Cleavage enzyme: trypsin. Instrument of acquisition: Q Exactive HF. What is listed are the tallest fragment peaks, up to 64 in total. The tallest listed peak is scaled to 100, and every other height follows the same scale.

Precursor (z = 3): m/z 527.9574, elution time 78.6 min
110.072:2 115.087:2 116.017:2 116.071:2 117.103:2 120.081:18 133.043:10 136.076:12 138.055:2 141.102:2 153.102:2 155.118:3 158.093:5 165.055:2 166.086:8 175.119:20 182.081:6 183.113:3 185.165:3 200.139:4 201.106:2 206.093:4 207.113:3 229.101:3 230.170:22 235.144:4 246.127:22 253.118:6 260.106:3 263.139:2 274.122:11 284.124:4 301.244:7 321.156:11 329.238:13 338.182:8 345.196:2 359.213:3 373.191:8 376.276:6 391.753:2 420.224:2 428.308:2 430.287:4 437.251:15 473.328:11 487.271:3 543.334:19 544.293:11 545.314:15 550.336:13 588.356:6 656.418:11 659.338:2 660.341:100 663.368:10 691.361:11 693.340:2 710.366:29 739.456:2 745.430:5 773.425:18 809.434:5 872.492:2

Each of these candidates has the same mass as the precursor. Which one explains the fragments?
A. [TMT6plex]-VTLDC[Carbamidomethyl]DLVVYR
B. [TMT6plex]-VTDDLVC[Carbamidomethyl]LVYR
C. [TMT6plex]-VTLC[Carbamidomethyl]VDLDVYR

Answer: B
Matches (b and y ions) = 5 for A, 12 for B and 5 for C.

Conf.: 99%
Interpreted peaks: 175.119 (y1 +R), 338.182 (y2 +Y), 437.251 (y3 +V), 550.336 (y4 +L), 710.366 (y5 +C[Carbamidomethyl]), 809.434 (y6 +V), 329.238 (b1 +[TMT6plex]-V), 430.287 (b2 +T), 545.314 (b3 +D), 660.341 (b4 +D), 773.425 (b5 +L), 872.492 (b6 +V), 158.093 (y1-NH3), 321.156 (y2-NH3), 420.224 (y3-NH3), 693.340 (y5-NH3), 301.244 (a1), 745.430 (a5), 235.144 (int VY-CO), 246.127 (int C[Carbamidomethyl]L-CO), 260.106 (int VC[Carbamidomethyl]), 263.139 (int VY), 274.122 (int C[Carbamidomethyl]L), 373.191 (int LVC[Carbamidomethyl]), 133.043 (immonium C(cam)), 136.076 (immonium Y), 230.170 (whole tag)